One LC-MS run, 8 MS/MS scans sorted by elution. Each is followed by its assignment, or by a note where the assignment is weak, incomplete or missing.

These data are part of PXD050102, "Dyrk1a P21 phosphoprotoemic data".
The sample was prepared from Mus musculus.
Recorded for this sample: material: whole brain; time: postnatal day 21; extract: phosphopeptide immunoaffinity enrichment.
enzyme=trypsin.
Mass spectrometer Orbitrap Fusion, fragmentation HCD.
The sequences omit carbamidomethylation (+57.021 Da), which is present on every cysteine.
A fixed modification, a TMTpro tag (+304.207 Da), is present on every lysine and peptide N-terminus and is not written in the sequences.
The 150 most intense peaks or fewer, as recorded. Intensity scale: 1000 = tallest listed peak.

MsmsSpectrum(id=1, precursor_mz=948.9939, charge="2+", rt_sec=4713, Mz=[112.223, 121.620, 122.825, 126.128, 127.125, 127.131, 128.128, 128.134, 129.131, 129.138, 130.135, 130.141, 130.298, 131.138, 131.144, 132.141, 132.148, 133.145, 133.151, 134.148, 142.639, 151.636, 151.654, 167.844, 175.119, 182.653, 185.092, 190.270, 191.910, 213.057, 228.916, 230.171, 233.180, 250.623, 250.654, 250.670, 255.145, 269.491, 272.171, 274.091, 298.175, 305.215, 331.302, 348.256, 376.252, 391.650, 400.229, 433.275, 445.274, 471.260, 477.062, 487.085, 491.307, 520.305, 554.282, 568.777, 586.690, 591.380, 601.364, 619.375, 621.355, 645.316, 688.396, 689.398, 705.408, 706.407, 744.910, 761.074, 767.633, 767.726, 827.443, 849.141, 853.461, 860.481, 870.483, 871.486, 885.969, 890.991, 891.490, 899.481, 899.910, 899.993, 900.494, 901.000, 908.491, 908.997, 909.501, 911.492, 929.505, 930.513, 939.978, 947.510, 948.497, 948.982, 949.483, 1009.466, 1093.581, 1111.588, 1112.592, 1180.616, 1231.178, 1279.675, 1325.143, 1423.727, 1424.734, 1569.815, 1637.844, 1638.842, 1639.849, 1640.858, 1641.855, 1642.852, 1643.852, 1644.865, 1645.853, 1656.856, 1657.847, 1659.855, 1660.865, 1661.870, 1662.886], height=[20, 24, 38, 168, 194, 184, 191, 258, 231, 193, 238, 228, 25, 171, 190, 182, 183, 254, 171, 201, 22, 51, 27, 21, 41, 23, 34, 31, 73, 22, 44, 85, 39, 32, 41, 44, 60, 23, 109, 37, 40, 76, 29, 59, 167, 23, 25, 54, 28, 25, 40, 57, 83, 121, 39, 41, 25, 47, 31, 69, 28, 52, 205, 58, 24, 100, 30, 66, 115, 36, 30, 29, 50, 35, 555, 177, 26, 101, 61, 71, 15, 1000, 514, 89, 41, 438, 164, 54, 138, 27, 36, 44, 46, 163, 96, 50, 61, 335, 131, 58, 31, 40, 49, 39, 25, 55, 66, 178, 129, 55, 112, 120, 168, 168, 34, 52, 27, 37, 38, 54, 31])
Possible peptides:
  AGSVSPGS(+79.97)PPYLQPR (prob. 65%)
  AGSVS(+79.97)PGSPPYLQPR (prob. 25%)
Explained peaks, assuming the first:
- reporter, 126.128
- reporter, 127.125
- reporter, 127.131
- reporter, 128.128
- reporter, 128.134
- reporter, 129.131
- reporter, 129.138
- reporter, 130.135
- reporter, 130.141
- reporter, 131.138
- reporter, 131.144
- reporter, 132.141
- reporter, 132.148
- reporter, 133.145
- reporter, 133.151
- reporter, 134.148
- y1, 175.119
- internal SP, 185.092
- y2-17, 255.145
- y2, 272.171
- whole tag, 305.215
- a1, 348.256
- b1, 376.252
- y3, 400.229
- b2, 433.275
- internal PPYL, 471.260
- b3, 520.305
- a4, 591.380
- b4-18, 601.364
- b4, 619.375
- b5-18, 688.396
- b5-18 isotope, 689.398
- b5, 706.407
- y7-17, 853.461
- b7, 860.481
- y7, 870.483
- y7 isotope, 871.486
- precursor-98^2, 899.993
- precursor-98^2 isotope, 900.494
- precursor-98^2 2nd isotope, 901.000
- b8-98, 929.505
- b8-98 isotope, 930.513
- precursor-18^2, 939.978
- precursor^2, 948.982
- precursor^2 isotope, 949.483
- b8-18, 1009.466
- y10-98, 1093.581
- y11-98, 1180.616
- y12-98, 1279.675
- y14-98, 1423.727
- y14-98 isotope, 1424.734

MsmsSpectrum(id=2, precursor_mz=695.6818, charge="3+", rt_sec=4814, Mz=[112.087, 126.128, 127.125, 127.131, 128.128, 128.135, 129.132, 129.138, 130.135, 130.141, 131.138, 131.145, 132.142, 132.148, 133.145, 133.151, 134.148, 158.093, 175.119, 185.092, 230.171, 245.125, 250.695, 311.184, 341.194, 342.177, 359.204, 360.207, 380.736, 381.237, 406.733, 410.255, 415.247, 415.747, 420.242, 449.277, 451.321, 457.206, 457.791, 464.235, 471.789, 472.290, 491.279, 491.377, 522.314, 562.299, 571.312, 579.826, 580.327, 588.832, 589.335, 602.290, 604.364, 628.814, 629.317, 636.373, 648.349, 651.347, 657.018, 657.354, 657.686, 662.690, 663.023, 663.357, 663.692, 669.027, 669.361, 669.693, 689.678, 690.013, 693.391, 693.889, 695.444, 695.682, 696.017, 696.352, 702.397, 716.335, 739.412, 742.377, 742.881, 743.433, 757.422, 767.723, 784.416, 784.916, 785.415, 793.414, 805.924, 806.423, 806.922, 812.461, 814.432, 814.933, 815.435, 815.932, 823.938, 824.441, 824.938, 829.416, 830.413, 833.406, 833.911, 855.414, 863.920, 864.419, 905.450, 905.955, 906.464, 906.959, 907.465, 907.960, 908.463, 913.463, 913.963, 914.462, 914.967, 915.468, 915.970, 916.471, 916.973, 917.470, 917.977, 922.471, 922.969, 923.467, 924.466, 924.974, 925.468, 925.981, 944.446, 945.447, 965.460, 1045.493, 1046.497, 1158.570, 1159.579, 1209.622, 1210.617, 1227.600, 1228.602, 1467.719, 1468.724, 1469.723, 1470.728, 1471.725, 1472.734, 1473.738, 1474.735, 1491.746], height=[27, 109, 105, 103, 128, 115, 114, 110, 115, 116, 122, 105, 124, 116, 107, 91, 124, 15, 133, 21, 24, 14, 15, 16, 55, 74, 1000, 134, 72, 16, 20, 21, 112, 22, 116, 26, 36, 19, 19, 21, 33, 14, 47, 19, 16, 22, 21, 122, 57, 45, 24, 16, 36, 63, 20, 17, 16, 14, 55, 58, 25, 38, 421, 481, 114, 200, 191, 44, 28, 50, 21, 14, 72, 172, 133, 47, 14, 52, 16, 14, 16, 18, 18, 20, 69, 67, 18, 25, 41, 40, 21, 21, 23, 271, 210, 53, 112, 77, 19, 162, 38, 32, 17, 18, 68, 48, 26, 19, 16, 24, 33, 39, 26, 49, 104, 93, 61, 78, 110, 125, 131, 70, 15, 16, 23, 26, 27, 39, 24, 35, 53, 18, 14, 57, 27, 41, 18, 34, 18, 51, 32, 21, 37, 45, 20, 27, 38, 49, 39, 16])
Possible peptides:
  DALRS(+79.97)LTDLNQDPSR (prob. 99%)
Explained peaks:
- Imm-R-17, 112.087
- reporter, 126.128
- reporter, 127.125
- reporter, 127.131
- reporter, 128.128
- reporter, 128.135
- reporter, 129.132
- reporter, 129.138
- reporter, 130.135
- reporter, 130.141
- reporter, 131.138
- reporter, 131.145
- reporter, 132.142
- reporter, 132.148
- reporter, 133.145
- reporter, 133.151
- reporter, 134.148
- y1-17, 158.093
- y1, 175.119
- internal PS, 185.092
- y2-17, 245.125
- y3-18, 341.194
- y3-17, 342.177
- y3, 359.204
- y3 isotope, 360.207
- b4^2, 380.736
- b4^2 isotope, 381.237
- b5-98^2, 415.247
- b5-98^2 isotope, 415.747
- b1, 420.242
- y4-17, 457.206
- b5^2, 464.235
- b6-98^2, 471.789
- b6-98^2 isotope, 472.290
- b2, 491.279
- b7-98^2, 522.314
- b7-18^2, 562.299
- b8-98^2, 579.826
- b8-98^2 isotope, 580.327
- y5, 602.290
- b3, 604.364
- b8^2, 628.814
- b8^2 isotope, 629.317
- b9-98^2, 636.373
- precursor-98^3, 663.023
- precursor-98^3 isotope, 663.357
- precursor-98^3 2nd isotope, 663.692
- precursor-18^3, 689.678
- precursor-17^3, 690.013
- b10-98^2, 693.391
- b10-98^2 isotope, 693.889
- precursor^3, 695.682
- precursor^3 isotope, 696.017
- precursor^3 2nd isotope, 696.352
- y6, 716.335
- b10^2, 742.377
- b10^2 isotope, 742.881
- b4-17, 743.433
- b11-98^2, 757.422
- y14-98^2, 784.416
- y14-98^2 isotope, 784.916
- y14-98^2 2nd isotope, 785.415
- b12-98^2, 814.933
- b12-98^2 isotope, 815.435
- b12-98^2 2nd isotope, 815.932
- y7, 829.416
- y7 isotope, 830.413
- y14^2, 833.406
- y14^2 isotope, 833.911
- b12-17^2, 855.414
- b12^2, 863.920
- b12^2 isotope, 864.419
- y8, 944.446
- y8 isotope, 945.447
- y9, 1045.493
- y9 isotope, 1046.497
- y10, 1158.570
- y10 isotope, 1159.579
- y11-98, 1227.600
- y11-98 isotope, 1228.602

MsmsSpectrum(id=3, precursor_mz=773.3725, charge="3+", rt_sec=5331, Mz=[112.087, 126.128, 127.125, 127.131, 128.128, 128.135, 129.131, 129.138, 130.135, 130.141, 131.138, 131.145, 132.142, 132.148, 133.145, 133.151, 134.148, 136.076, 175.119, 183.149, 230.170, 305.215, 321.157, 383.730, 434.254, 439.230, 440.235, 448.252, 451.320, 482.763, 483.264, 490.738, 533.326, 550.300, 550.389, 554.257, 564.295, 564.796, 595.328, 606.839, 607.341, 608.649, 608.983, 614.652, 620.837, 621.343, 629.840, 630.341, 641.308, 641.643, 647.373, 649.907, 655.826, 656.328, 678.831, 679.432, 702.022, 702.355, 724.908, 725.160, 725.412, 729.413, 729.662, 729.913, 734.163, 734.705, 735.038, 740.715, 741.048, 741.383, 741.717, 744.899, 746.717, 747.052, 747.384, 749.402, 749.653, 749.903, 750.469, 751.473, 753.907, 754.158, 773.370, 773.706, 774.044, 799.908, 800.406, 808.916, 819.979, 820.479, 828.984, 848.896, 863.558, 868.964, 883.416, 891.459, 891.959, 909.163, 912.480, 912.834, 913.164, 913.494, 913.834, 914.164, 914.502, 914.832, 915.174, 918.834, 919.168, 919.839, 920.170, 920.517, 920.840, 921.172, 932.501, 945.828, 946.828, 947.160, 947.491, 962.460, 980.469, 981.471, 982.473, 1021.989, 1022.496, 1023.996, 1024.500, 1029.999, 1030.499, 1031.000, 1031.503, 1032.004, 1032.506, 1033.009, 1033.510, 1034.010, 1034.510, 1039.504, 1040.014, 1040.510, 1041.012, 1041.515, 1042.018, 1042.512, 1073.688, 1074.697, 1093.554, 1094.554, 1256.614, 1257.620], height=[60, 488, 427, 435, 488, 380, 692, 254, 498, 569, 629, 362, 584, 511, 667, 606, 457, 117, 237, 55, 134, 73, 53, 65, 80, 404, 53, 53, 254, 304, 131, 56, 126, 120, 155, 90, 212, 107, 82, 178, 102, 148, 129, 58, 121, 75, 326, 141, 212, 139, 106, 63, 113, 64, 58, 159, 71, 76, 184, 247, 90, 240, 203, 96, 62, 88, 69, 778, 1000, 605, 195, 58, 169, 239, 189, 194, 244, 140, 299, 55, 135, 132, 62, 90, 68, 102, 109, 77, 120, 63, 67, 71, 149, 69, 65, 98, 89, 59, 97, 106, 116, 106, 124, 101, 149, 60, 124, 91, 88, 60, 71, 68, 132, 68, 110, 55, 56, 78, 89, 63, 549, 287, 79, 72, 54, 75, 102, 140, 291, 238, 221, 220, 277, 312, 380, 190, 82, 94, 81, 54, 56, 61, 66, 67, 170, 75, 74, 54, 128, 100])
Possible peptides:
  GTFRES(+79.97)YIPTVEDTYR (prob. 99%)
Explained peaks:
- Imm-R-17, 112.087
- reporter, 126.128
- reporter, 127.125
- reporter, 127.131
- reporter, 128.128
- reporter, 128.135
- reporter, 129.131
- reporter, 129.138
- reporter, 130.135
- reporter, 130.141
- reporter, 131.138
- reporter, 131.145
- reporter, 132.142
- reporter, 132.148
- reporter, 133.145
- reporter, 133.151
- reporter, 134.148
- Imm-Y, 136.076
- y1, 175.119
- whole tag, 305.215
- y2-17, 321.157
- b4^2, 383.730
- y3, 439.230
- y3 isotope, 440.235
- b5^2, 448.252
- b6-98^2, 482.763
- b6-98^2 isotope, 483.264
- y8^2, 490.738
- y4, 554.257
- b7-98^2, 564.295
- b7-98^2 isotope, 564.796
- b8-98^2, 620.837
- b8-98^2 isotope, 621.343
- precursor-98^3, 740.715
- precursor-98^3 isotope, 741.048
- precursor-98^3 2nd isotope, 741.383
- precursor-98^3 3rd isotope, 741.717
- precursor^3, 773.370
- precursor^3 isotope, 773.706
- precursor^3 2nd isotope, 774.044
- y7, 883.416
- b13-98^2, 891.459
- b13-98^2 isotope, 891.959
- y8-18, 962.460
- y8, 980.469
- y8 isotope, 981.471
- y8 2nd isotope, 982.473
- y9, 1093.554
- y9 isotope, 1094.554
- y10, 1256.614
- y10 isotope, 1257.620

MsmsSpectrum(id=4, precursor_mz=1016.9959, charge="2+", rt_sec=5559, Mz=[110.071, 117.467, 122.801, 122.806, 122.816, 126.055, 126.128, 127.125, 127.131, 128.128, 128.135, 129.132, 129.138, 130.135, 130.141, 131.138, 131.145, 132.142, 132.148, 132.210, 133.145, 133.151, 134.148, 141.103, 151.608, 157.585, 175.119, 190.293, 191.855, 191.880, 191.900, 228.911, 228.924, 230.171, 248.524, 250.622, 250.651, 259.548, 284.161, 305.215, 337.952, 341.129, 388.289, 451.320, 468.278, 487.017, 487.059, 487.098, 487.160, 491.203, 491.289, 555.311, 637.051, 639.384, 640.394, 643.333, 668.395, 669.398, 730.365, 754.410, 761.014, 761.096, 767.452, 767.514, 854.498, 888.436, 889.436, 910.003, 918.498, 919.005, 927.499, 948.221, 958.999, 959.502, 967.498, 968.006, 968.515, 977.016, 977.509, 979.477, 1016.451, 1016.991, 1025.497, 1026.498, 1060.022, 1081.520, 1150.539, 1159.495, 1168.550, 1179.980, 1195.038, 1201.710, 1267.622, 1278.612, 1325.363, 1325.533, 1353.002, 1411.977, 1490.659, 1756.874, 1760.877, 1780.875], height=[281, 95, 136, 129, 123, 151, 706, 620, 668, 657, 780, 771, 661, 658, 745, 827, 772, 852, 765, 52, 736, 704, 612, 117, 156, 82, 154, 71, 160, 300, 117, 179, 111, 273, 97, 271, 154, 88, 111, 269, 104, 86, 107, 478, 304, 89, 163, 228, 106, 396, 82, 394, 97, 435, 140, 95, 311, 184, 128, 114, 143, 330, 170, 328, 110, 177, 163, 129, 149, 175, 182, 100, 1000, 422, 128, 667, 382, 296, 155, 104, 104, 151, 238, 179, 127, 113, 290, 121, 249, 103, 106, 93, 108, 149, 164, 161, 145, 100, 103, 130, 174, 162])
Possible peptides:
  YSIVSS(+79.97)EEDGMK (prob. 98%)
Explained peaks:
- reporter, 126.128
- reporter, 127.125
- reporter, 127.131
- reporter, 128.128
- reporter, 128.135
- reporter, 129.132
- reporter, 129.138
- reporter, 130.135
- reporter, 130.141
- reporter, 131.138
- reporter, 131.145
- reporter, 132.142
- reporter, 132.148
- reporter, 133.145
- reporter, 133.151
- reporter, 134.148
- whole tag, 305.215
- y1, 451.320
- b1, 468.278
- b2, 555.311
- y3, 639.384
- b3, 668.395
- b3 isotope, 669.398
- y4, 754.410
- b5, 854.498
- precursor-98^2, 968.006
- precursor-98^2 isotope, 968.515
- precursor^2, 1016.991
- y7-98, 1081.520
- b7, 1150.539
- y8-98, 1168.550
- y9-98, 1267.622

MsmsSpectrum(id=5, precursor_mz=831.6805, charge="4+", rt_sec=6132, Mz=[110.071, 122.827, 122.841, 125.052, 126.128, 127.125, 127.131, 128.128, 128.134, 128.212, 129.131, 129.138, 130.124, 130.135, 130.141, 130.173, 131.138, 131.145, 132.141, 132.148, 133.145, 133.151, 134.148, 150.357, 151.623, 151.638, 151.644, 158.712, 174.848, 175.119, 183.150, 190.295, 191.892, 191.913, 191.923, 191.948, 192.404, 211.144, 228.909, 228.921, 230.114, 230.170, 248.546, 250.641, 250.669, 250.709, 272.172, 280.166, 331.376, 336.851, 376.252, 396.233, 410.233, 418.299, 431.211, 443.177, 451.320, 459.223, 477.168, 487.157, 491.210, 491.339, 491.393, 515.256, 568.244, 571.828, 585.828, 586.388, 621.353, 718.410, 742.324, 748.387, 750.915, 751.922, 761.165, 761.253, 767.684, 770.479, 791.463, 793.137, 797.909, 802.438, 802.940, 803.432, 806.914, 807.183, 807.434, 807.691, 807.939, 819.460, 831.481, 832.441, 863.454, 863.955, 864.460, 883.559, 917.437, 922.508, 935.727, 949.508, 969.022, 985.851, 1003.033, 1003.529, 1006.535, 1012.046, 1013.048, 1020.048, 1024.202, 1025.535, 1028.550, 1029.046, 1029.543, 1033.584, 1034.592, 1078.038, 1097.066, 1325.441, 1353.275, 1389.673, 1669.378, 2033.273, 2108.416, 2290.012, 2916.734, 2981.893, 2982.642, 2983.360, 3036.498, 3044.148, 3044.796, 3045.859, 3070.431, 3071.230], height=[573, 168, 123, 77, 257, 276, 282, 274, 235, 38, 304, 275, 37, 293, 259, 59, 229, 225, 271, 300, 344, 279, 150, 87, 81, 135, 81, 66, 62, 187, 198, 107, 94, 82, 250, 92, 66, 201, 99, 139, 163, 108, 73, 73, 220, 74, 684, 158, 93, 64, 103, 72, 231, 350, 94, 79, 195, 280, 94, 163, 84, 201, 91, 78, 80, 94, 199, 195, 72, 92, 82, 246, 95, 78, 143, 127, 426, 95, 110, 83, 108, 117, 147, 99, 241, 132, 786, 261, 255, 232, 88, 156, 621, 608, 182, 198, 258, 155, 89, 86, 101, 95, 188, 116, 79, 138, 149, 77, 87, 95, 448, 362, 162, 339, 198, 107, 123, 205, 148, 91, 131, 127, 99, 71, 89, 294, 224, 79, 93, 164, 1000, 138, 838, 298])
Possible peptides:
  ASTGLGLEHPDTELPLSLAAEPGPARS(+79.97)PR (prob. 90%)
Explained peaks:
- Imm-H, 110.071
- reporter, 126.128
- reporter, 127.125
- reporter, 127.131
- reporter, 128.128
- reporter, 128.134
- reporter, 129.131
- reporter, 129.138
- reporter, 130.135
- reporter, 130.141
- reporter, 131.138
- reporter, 131.145
- reporter, 132.141
- reporter, 132.148
- reporter, 133.145
- reporter, 133.151
- reporter, 134.148
- y1, 175.119
- y2, 272.172
- b1, 376.252
- y8-98^2, 410.233
- internal PDTE, 443.177
- y8^2, 459.223
- b9^2, 585.828
- b4, 621.353
- y15-98^2, 750.915
- b6, 791.463
- b13-18^2, 797.909
- b13^2, 806.914
- precursor-98^4, 807.183
- y8-98, 819.460
- b14^2, 863.454
- b14^2 isotope, 863.955
- b14^2 2nd isotope, 864.460
- y8, 917.437
- y18-98^2, 922.508
- b17-18^2, 1003.033
- b17-18^2 isotope, 1003.529
- b17^2, 1012.046
- y20-98^2, 1028.550
- y20-98^2 isotope, 1029.046
- y20-98^2 2nd isotope, 1029.543
- b8, 1033.584
- b8 isotope, 1034.592
- y21-98^2, 1097.066

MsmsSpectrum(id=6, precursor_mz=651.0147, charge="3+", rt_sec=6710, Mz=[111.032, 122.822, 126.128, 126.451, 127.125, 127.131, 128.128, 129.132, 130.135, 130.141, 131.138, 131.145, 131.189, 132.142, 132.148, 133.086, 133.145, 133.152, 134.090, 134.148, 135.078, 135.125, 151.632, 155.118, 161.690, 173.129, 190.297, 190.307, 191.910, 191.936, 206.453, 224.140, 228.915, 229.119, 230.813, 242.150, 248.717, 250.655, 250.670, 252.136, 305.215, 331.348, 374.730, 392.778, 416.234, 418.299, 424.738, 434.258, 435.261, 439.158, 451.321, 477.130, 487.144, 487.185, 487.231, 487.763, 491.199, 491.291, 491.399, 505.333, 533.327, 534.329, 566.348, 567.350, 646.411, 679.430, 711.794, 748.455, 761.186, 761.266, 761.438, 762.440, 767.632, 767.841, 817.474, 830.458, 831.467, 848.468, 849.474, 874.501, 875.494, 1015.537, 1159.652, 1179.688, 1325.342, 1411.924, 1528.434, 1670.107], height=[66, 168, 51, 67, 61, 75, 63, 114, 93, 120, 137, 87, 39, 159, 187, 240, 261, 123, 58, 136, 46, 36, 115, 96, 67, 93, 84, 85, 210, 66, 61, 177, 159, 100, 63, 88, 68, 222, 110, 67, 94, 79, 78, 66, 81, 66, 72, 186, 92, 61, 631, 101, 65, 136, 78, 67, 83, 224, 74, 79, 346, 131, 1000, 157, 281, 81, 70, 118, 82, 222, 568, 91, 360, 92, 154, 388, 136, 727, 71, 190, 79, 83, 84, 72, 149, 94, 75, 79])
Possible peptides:
  EVLDSLGSS(+79.97)LDK (prob. 80%)
  EVLDSLGS(+79.97)SLDK (prob. 15%)
Explained peaks, assuming the first:
- reporter, 126.128
- reporter, 127.125
- reporter, 127.131
- reporter, 128.128
- reporter, 129.132
- reporter, 130.135
- reporter, 130.141
- reporter, 131.138
- reporter, 131.145
- reporter, 132.142
- reporter, 132.148
- reporter, 133.145
- reporter, 133.152
- reporter, 134.148
- internal LD, 229.119
- whole tag, 305.215
- y4-98^2, 374.730
- b1, 434.258
- b1 isotope, 435.261
- y1, 451.321
- y6-17^2, 487.231
- a2, 505.333
- b2, 533.327
- b2 isotope, 534.329
- y2, 566.348
- y2 isotope, 567.350
- b3, 646.411
- y3, 679.430
- y4-98, 748.455
- b4, 761.438
- b4 isotope, 762.440
- b5-18, 830.458
- b5-18 isotope, 831.467
- b5, 848.468
- b5 isotope, 849.474

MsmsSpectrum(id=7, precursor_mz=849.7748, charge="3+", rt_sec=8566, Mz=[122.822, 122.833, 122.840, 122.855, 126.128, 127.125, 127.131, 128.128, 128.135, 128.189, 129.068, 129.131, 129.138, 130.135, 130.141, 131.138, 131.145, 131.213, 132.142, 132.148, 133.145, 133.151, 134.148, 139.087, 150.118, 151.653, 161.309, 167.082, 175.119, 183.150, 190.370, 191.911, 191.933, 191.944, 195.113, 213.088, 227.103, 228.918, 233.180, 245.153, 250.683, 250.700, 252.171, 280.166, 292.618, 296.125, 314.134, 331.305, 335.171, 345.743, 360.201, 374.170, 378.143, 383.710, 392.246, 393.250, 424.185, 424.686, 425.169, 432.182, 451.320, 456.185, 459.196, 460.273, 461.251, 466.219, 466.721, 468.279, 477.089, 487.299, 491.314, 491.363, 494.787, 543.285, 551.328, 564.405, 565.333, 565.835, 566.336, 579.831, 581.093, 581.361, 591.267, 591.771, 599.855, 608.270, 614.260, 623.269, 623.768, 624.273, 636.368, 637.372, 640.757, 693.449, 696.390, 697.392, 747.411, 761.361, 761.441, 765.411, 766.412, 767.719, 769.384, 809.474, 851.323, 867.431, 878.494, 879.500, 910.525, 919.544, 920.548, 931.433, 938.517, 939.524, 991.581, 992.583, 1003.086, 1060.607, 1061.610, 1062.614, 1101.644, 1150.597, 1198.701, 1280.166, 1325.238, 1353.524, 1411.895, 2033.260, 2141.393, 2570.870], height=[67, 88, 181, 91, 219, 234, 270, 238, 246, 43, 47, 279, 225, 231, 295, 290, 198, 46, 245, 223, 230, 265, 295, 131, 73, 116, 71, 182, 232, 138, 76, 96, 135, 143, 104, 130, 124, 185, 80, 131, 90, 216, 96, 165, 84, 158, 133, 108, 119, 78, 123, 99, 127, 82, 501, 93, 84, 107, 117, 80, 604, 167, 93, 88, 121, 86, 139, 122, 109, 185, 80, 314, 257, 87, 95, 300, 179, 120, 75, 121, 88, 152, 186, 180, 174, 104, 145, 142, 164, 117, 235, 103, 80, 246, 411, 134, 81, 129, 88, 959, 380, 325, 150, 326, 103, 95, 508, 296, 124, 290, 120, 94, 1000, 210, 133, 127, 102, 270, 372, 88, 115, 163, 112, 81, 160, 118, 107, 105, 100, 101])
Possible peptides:
  YIDLEPDTPLS(+79.97)PEELK (prob. 99%)
Explained peaks:
- reporter, 126.128
- reporter, 127.125
- reporter, 127.131
- reporter, 128.128
- reporter, 128.135
- reporter, 129.131
- reporter, 129.138
- reporter, 130.135
- reporter, 130.141
- reporter, 131.138
- reporter, 131.145
- reporter, 132.142
- reporter, 132.148
- reporter, 133.145
- reporter, 133.151
- reporter, 134.148
- internal PDT-18, 296.125
- internal PDT, 314.134
- internal PLS(+79.97), 378.143
- y1, 451.320
- y5^2, 460.273
- b1, 468.279
- y6-98^2, 494.787
- y7-98^2, 551.328
- y2, 564.405
- b2, 581.361
- y8-98^2, 599.855
- y3, 693.449
- b3, 696.390
- b3 isotope, 697.392
- b4, 809.474
- a5, 910.525
- y5, 919.544
- y5 isotope, 920.548
- b5, 938.517
- b5 isotope, 939.524
- y7-98, 1101.644
- b7, 1150.597
- y8-98, 1198.701

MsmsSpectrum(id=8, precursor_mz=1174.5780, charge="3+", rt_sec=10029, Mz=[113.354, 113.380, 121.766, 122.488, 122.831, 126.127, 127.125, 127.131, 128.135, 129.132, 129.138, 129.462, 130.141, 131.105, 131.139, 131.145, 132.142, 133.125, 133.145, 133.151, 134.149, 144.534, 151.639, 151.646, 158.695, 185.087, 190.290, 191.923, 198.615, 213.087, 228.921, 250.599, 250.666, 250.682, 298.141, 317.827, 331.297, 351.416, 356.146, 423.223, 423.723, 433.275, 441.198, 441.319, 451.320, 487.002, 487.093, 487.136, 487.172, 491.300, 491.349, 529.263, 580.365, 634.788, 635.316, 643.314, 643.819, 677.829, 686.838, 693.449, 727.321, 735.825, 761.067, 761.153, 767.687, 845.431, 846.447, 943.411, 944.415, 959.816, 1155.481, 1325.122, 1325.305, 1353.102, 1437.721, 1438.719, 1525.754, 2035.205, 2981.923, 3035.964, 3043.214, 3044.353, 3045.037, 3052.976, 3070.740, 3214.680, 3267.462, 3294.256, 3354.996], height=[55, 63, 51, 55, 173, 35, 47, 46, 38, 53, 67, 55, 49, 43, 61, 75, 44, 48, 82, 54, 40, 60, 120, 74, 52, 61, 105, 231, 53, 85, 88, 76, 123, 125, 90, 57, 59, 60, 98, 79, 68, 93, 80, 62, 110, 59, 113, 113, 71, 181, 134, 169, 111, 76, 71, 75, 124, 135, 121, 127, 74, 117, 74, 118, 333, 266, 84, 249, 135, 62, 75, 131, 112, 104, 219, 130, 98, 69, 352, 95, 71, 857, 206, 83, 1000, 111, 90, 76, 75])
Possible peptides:
  QVS(+79.97)EDPDIDSLLSTLSPEEMEELEK (prob. 90%)
Explained peaks:
- reporter, 126.127
- reporter, 127.125
- reporter, 127.131
- reporter, 128.135
- reporter, 129.132
- reporter, 129.138
- reporter, 130.141
- reporter, 131.139
- reporter, 131.145
- reporter, 132.142
- reporter, 133.145
- reporter, 133.151
- reporter, 134.149
- b1, 433.275
- y1, 451.320
- y2, 580.365
- y3, 693.449
- b5-98, 845.431
- b5, 943.411
- b5 isotope, 944.415
- b7, 1155.481
- y9, 1437.721
- y9 isotope, 1438.719